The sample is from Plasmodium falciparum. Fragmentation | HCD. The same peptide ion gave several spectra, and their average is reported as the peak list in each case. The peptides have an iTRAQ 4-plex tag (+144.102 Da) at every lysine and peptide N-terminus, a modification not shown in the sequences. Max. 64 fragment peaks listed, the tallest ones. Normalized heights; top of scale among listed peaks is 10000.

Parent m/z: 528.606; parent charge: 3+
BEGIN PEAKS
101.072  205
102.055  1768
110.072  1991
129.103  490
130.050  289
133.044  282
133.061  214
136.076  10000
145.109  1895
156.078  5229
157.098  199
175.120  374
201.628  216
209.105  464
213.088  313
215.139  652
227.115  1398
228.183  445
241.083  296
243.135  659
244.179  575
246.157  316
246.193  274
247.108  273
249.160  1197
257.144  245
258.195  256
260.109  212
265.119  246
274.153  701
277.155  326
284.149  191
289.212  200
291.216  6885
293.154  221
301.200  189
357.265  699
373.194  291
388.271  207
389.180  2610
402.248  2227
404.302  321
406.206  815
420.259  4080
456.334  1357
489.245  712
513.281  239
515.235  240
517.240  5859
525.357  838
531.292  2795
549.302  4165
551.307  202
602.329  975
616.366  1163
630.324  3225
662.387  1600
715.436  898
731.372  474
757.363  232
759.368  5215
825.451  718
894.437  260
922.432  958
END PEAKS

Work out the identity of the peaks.
101.072	immonium Q
102.055	immonium E
136.076	immonium Y
145.109	whole tag
201.628	y2-H2O^2
215.139	int. LE-CO
243.135	int. LE
246.157	a1
249.160	int. YL-CO
274.153	b1
277.155	int. YL
291.216	y1
389.180	b2
402.248	y2-H2O
420.259	y2
489.245	a3
517.240	b3
531.292	y3-H2O
549.302	y3
602.329	a4
630.324	b4
662.387	y4
731.372	a5
759.368	b5
825.451	y5
894.437	a6
922.432	b6

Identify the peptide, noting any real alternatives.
{"EDQLEYLEEK": "99%"}